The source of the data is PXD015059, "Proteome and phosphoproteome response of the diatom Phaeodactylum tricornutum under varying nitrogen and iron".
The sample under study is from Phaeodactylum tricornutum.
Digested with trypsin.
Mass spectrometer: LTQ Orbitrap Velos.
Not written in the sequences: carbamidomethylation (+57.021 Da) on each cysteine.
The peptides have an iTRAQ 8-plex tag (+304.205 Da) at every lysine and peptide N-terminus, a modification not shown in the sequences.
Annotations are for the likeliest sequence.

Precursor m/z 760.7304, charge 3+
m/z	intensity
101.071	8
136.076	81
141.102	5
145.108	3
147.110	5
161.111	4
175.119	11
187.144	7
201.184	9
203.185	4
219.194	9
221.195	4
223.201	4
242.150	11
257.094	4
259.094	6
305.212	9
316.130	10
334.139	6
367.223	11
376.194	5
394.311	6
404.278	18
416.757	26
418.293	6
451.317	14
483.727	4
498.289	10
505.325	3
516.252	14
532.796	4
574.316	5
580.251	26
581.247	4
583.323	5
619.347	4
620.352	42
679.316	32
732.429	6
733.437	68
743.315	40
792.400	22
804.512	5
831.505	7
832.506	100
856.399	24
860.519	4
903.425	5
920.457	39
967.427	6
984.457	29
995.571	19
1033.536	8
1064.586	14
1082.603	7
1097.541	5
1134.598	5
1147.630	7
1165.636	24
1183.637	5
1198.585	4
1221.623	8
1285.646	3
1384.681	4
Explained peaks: y1 +R 175.119, y3 +NS 376.194, y5 +GM(+15.99) 580.251, y6 +Y 743.315, y7 +L 856.399, y8 +Q 984.457, y9 +I 1097.541, y10 +T 1198.585, b1 +V 404.278, b2 +T 505.325, b3 +D 620.352, b4 +L 733.437, b5 +V 832.506, b6 +Y 995.571, b7 +S 1082.603, y5-CH4SO 516.252, y6-CH4SO 679.316, y7-CH4SO 792.400, y8-CH4SO 920.457, y8-NH3 967.427, y8-H2O²⁺ 483.727, y9-CH4SO 1033.536, y11-CH4SO 1221.623, y12-CH4SO 1384.681, b7-H2O 1064.586, b8-H2O 1165.636, a5 804.512, internal IQ 242.150, imm(Q) 101.071, imm(Y) 136.076, tag ion 305.212
Suggested sequence: VTDLVYSTIQLYGM(+15.99)NSR
Certainty: confident
Modifications: oxidation on M14 | Molecular formula: C93[13C]7H162N25[15N]O32S | Calculated monoisotopic mass: 2279.1774 Da | Error: -3.5 ppm | Cleavages seen: 14 of 16 | Protein match: AAA+ ATPase domain-containing protein (PTTT1_LOCUS34057, A0A8J9X6W8) | Taxon: Phaeodactylum tricornutum | Neutral mass: 2279.169 Da